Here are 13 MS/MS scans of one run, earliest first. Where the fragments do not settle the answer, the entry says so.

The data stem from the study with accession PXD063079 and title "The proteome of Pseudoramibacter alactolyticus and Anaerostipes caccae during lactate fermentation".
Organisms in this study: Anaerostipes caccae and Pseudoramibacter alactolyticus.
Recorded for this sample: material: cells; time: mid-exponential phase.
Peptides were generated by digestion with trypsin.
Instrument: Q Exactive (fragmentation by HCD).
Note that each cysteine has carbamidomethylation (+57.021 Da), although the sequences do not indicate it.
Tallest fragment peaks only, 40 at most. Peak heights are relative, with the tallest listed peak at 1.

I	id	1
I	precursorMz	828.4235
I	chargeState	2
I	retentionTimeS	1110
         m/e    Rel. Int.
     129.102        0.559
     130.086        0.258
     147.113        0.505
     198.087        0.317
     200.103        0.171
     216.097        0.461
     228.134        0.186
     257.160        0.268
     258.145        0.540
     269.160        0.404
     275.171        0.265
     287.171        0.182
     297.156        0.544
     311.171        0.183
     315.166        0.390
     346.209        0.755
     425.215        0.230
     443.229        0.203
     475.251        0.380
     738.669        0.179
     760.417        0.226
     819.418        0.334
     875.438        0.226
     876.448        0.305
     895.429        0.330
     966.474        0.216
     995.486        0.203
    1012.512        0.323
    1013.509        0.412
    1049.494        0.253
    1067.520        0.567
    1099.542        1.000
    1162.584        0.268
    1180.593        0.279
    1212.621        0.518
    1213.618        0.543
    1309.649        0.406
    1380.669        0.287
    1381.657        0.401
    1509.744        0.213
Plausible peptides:
#1 GGTVQLSHDATIEAQK via the M+1 peak (0.99)
PTMs: none; Elemental formula: C69H115N21O26; Calculated monoisotopic mass: 1653.8322 Da; Backbone bonds with an ion: 13 of 15; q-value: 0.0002; Taxon: Pseudoramibacter alactolyticus
Explained peaks: 129.102 is y1-H2O, 130.086 is y1-NH3, 147.113 is y1, 198.087 is b3-H2O, 200.103 is internal-AQ, 216.097 is b3, 228.134 is internal-VQ, 257.160 is y2-H2O, 258.145 is y2-NH3, 275.171 is y2, 287.171 is a4, 297.156 is b4-H2O, 315.166 is b4, 346.209 is y3, 425.215 is b5-H2O, 443.229 is b5, 475.251 is y4, 760.417 is y7, 819.418 is precursor-NH3 2+, 875.438 is y8, 876.448 is y8 iso1, 895.429 is b9, 966.474 is b10, 995.486 is y9-NH3, 1012.512 is y9, 1013.509 is y9 iso1, 1049.494 is b11-H2O, 1067.520 is b11, 1099.542 is y10, 1162.584 is b12-H2O, 1180.593 is b12, 1212.621 is y11, 1213.618 is y11 iso1, 1309.649 is b13, 1380.669 is b14

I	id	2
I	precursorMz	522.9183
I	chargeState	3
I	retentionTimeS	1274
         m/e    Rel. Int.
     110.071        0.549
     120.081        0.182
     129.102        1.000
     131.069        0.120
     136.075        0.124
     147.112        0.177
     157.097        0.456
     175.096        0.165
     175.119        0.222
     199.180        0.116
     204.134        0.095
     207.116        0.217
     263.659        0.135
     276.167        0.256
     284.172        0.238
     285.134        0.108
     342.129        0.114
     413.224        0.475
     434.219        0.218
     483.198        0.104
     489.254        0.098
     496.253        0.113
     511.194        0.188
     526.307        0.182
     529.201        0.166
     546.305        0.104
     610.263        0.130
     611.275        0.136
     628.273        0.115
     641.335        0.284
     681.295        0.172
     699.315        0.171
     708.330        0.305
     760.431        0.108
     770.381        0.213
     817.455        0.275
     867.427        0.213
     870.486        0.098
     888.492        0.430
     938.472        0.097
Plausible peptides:
#1 EDFHVAPEDIHTR via the M+1 peak (0.99)
PTMs: none; Elemental formula: C68H100N20O23; Calculated monoisotopic mass: 1564.7270 Da; Backbone bonds with an ion: 9 of 12; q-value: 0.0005; Taxon: Pseudoramibacter alactolyticus
Explained peaks: 110.071 is imm(H), 120.081 is imm(F), 175.119 is y1, 207.116 is y3 2+, 263.659 is y4 2+, 276.167 is y2, 285.134 is internal-FH, 342.129 is internal-PED, 413.224 is y3, 434.219 is y7 2+, 511.194 is b4-H2O, 526.307 is y4, 529.201 is b4, 610.263 is b5-H2O, 628.273 is b5, 641.335 is y5, 681.295 is b6-H2O, 699.315 is b6, 770.381 is y6, 867.427 is y7, 938.472 is y8

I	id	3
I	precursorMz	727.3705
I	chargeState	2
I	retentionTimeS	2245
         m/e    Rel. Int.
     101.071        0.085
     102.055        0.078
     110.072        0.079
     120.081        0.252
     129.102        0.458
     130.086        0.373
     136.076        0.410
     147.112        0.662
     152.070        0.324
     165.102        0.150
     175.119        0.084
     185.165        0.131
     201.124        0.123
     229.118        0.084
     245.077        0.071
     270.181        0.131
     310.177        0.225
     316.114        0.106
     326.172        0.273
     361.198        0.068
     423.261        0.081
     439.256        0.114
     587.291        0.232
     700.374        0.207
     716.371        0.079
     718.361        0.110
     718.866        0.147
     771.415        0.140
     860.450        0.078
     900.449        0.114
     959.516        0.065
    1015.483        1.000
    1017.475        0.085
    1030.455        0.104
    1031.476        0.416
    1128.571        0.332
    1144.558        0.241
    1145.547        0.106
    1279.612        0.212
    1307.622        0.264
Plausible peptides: not identified

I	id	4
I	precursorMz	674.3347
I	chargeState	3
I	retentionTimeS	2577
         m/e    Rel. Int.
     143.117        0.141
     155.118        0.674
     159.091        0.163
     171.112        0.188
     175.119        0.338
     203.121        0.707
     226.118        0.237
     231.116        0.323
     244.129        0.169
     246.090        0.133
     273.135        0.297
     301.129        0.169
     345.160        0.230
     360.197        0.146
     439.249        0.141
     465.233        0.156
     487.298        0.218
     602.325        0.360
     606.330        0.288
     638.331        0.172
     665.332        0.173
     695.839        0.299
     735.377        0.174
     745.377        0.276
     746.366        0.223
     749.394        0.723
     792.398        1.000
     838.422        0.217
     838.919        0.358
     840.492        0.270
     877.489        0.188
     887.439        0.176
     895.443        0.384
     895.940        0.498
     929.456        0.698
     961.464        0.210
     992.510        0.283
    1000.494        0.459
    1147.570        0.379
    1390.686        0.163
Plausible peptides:
#1 VMNWVDKFAHGEFVGQR via the M+1 peak (0.99)
PTMs: none; Elemental formula: C92H134N26O24S; Calculated monoisotopic mass: 2018.9785 Da; Backbone bonds with an ion: 13 of 16; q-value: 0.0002; Taxon: Pseudoramibacter alactolyticus
Explained peaks: 159.091 is imm(W), 175.119 is y1, 203.121 is a2, 231.116 is b2, 244.129 is internal-DK, 246.090 is internal-MN, 273.135 is internal-NW-CO, 301.129 is internal-NW, 345.160 is b3, 360.197 is y3, 465.233 is y8 2+, 606.330 is y5, 638.331 is y11 2+, 695.839 is y12 2+, 735.377 is y6, 745.377 is y13 2+, 792.398 is y7, 838.422 is y14 2+, 838.919 is y14 2+ iso1, 895.443 is y15 2+, 895.940 is y15 2+ iso1, 929.456 is y8, 1000.494 is y9, 1147.570 is y10, 1390.686 is y12

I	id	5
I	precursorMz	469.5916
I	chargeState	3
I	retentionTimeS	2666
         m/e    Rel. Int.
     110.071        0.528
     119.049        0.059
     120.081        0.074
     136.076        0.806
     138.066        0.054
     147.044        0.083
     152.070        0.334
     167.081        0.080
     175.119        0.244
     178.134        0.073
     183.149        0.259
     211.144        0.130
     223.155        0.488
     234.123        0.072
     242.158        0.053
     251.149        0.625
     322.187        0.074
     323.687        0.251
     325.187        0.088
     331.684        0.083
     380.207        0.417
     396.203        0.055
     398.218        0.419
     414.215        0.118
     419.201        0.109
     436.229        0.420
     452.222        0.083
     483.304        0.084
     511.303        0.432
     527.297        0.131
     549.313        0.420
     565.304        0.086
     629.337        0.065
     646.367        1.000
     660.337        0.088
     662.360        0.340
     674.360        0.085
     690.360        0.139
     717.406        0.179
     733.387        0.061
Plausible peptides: unidentified

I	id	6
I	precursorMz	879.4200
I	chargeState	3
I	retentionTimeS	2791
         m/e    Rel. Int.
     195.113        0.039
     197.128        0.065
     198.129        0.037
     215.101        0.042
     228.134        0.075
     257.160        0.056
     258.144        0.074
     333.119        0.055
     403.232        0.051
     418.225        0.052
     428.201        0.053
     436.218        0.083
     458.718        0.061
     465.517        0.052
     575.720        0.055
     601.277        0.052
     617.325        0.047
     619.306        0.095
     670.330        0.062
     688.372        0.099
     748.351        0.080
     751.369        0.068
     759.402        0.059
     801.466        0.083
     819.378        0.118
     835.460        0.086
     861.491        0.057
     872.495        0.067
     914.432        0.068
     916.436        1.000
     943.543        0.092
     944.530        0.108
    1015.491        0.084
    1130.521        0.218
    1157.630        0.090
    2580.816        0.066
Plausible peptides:
#1 MNSIGIEQTTGSWVDVPAETDEVR via the M+2 peak (0.90)
PTMs: none; Elemental formula: C111H176N30O42S; Calculated monoisotopic mass: 2633.2279 Da; Backbone bonds with an ion: 8 of 23; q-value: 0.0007
Explained peaks: 197.128 is internal-VP, 215.101 is internal-VD, 257.160 is y2-NH3, 258.144 is internal-SIG, 333.119 is b3, 403.232 is y3, 428.201 is b4-H2O, 458.718 is y8 2+, 619.306 is y5, 748.351 is y6, 819.378 is y7, 916.436 is y8, 1015.491 is y9, 1130.521 is y10

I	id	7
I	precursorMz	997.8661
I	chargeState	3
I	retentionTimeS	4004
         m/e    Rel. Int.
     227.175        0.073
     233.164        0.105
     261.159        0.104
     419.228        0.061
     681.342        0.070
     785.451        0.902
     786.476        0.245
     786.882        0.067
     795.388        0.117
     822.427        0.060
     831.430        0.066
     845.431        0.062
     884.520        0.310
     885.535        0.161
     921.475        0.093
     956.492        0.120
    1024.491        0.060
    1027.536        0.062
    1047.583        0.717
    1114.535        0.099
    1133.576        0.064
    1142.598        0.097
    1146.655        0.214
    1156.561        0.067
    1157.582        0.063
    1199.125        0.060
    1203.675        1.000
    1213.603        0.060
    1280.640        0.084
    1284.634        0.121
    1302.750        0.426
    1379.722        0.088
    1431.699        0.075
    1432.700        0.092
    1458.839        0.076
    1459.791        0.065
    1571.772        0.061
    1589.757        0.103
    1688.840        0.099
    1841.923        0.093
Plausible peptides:
#1 FLSQPFHVAEQFTGVVGVYVPVAETIR via the M+1 peak (0.99)
PTMs: none; Elemental formula: C141H212N34O38; Calculated monoisotopic mass: 2989.5702 Da; Backbone bonds with an ion: 14 of 26; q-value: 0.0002; Taxon: Pseudoramibacter alactolyticus
Explained peaks: 233.164 is a2, 261.159 is b2, 419.228 is internal-VGVY, 785.451 is y7, 786.882 is b14-NH3 2+, 795.388 is b14 2+, 884.520 is y8, 956.492 is b8, 1027.536 is b9, 1047.583 is y9, 1146.655 is y10, 1156.561 is b10, 1203.675 is y11, 1284.634 is b11, 1302.750 is y12, 1431.699 is b12, 1432.700 is b12 iso1, 1458.839 is y14, 1571.772 is b14-H2O, 1589.757 is b14, 1688.840 is b15

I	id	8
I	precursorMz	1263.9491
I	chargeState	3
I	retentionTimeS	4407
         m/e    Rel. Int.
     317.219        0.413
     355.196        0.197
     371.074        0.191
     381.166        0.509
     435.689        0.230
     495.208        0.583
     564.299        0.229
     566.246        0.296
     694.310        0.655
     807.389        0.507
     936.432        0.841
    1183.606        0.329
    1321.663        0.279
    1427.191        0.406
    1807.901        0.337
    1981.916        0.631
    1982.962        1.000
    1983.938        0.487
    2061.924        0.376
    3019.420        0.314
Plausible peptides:
#1 GWHNAQIEPYGPITLEPSACVFHYAQEVFEGLK via the M+2 peak (0.75)
#2 GWHNAQIEPYGPITLEPSACVFHYAQ(deam)EVFEGLK via the M+1 peak (0.10)
Deamidation and a 13C precursor both add about 1 Da.
Taxon: Pseudoramibacter alactolyticus
Explained peaks for the first candidate: 317.219 is y3, 381.166 is b3, 495.208 is b4, 566.246 is b5, 694.310 is b6, 807.389 is b7, 936.432 is b8, 1183.606 is y10

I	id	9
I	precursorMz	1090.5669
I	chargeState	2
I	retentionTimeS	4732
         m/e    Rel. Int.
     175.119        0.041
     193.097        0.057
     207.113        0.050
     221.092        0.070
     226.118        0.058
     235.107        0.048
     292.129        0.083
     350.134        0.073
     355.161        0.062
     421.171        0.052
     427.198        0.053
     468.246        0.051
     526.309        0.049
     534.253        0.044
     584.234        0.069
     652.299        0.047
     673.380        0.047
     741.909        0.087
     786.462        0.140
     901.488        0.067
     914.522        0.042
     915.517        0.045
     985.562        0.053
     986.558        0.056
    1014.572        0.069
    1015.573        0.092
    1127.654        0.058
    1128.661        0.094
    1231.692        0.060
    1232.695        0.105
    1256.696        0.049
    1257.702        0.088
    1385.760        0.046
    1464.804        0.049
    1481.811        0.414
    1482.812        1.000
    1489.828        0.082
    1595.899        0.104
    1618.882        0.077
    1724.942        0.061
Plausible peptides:
#1 VDYALEGSIFVAGAAIQ(deam)WLR (0.30)
Explained peaks: 175.119 is y1, 673.380 is y12 2+, 915.517 is y8, 986.558 is y9, 1232.695 is y11, 1489.828 is y14, 1618.882 is y15

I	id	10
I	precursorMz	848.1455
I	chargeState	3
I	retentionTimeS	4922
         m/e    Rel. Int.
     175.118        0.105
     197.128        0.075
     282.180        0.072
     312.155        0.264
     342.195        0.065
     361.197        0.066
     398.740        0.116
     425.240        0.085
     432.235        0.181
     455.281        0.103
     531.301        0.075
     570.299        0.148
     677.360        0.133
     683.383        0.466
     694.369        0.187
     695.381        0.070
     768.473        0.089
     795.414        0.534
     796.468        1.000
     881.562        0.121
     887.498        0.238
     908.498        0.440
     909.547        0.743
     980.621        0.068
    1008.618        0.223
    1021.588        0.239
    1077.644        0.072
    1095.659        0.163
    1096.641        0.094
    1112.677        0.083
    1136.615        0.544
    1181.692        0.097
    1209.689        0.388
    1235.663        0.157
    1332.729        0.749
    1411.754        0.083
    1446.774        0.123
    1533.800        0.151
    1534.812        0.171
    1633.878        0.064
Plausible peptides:
#1 NRDAILLIVSNPVDILTYVAWR via the M+1 peak (0.99)
PTMs: none; Elemental formula: C117H189N31O32; Calculated monoisotopic mass: 2540.4115 Da; Backbone bonds with an ion: 17 of 21; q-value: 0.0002; Taxon: Pseudoramibacter alactolyticus
Explained peaks: 175.118 is y1, 197.128 is internal-PV, 312.155 is internal-PVD, 342.195 is b6 2+, 361.197 is y2, 398.740 is b7 2+, 425.240 is internal-PVDI, 432.235 is y3, 455.281 is b8 2+, 531.301 is y4, 570.299 is b5, 683.383 is b6, 694.369 is y5, 768.473 is a7, 795.414 is y6, 796.468 is b7, 881.562 is a8, 908.498 is y7, 909.547 is b8, 980.621 is a9, 1008.618 is b9, 1021.588 is y8, 1077.644 is b10-H2O, 1095.659 is b10, 1136.615 is y9, 1181.692 is a11, 1209.689 is b11, 1235.663 is y10, 1332.729 is y11, 1446.774 is y12, 1533.800 is y13, 1534.812 is y13 iso1

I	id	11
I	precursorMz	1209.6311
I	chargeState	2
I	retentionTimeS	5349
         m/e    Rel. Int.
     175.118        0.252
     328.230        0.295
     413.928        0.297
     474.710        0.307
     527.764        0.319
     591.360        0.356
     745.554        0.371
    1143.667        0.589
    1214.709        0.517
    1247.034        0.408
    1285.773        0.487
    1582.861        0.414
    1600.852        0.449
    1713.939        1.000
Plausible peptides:
#1 AMMEQILQ(deam)DAAAADSALSVVLLR via the M+1 peak (0.80)
Explained peaks: 175.118 is y1, 1143.667 is y11, 1214.709 is y12, 1582.861 is y16-H2O, 1600.852 is y16, 1713.939 is y17

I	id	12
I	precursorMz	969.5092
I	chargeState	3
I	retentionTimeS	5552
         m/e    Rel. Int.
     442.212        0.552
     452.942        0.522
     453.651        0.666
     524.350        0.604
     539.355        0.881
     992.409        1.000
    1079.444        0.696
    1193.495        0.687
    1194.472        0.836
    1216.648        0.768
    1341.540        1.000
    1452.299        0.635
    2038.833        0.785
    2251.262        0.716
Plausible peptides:
#1 AIAGLLLSAIISDTLLFN(deam)SPTCTDQDR (0.50)
#2 AIAGLLLSAIISDTLLFNSPTCTDQDR via the M+1 peak (0.05)
Deamidation and a 13C precursor both add about 1 Da.
Explained peaks for the first candidate: 539.355 is b6, 992.409 is y8, 1079.444 is y9, 1194.472 is y10, 1341.540 is y11

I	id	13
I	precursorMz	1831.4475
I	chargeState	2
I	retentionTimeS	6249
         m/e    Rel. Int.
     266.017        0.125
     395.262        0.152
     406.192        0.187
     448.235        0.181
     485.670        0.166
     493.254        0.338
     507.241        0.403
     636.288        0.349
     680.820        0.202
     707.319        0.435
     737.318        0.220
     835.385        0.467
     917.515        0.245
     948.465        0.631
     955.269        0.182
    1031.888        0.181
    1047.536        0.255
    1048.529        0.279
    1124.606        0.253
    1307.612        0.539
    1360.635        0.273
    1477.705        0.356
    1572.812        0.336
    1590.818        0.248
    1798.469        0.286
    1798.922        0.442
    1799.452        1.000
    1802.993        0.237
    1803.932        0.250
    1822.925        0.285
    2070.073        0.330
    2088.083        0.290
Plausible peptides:
#1 LGANHPM(ox)GPLALGDLVGLDIVLAVMEVLQAETGSDK via the M+2 peak (0.75)
#2 LGANHP(ox)MGPLALGDLVGLDIVLAVMEVLQAETGSDK via the M+2 peak (0.05)
#3 LGANHPMGP(ox)LALGDLVGLDIVLAVMEVLQAETGSDK via the M+2 peak (0.05)
The site of the modification is ambiguous.
Taxon: Pseudoramibacter alactolyticus
Explained peaks for the first candidate: 406.192 is y4, 493.254 is b5, 507.241 is y5, 636.288 is y6, 707.319 is y7, 835.385 is y8, 948.465 is y9, 1047.536 is y10, 1307.612 is y12, 1477.705 is y14, 1572.812 is b16, 1590.818 is y15, 1798.469 is precursor-CH4SO 2+, 1802.993 is y17, 2070.073 is b21, 2088.083 is y20